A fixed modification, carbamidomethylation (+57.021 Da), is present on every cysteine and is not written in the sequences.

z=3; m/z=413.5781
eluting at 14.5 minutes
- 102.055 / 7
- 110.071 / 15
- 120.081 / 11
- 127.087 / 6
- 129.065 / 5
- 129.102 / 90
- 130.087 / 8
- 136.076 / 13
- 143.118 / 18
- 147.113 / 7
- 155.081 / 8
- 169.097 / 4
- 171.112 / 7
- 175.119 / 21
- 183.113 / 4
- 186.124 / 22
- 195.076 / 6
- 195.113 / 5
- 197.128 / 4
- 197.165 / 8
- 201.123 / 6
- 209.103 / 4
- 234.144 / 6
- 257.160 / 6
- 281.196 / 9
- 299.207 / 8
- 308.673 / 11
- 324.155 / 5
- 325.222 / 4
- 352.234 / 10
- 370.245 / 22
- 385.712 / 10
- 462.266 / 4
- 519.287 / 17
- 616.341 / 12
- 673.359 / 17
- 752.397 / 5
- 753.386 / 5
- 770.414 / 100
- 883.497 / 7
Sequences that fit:
  VAGKLPGPGSSLR, probability 99%
Modified residues: none | Elemental formula: C54H95N17O16 | Calculated monoisotopic mass: 1237.7143 Da | Mass error: -1.5 ppm | Share of listed intensity explained: 60% | Protein match: Transmembrane protein 131 (TMEM131, Q92545) | Position in protein: 979-991 | Observed mass: 1237.712 Da
Fragment annotation: {"y1": 175.119, "y4": 462.266, "y5": 519.287, "y6": 616.341, "y6^2": 308.673, "y7": 673.359, "y8": 770.414, "y8^2": 385.712, "y9": 883.497, "b2": 171.112, "y8-18": 752.397, "y8-17": 753.386, "a2": 143.118, "PG-28 internal": 127.087, "AG internal": 129.065, "PG internal": 155.081, "SL-18 internal": 183.113, "GK internal": 186.124, "SL internal": 201.123, "AGK internal": 257.160, "GKL internal": 299.207, "AGKL internal": 370.245}

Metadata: Biological source: Homo sapiens. Recorded for this sample: strain: primary human umbilical vein endothelial cells (HUVEC); material: cells; extract: nuclear protein fraction; treatment: untreated control; method: Q Exactive, data-dependent label-free. Digestion: trypsin. The fragmentation method was HCD.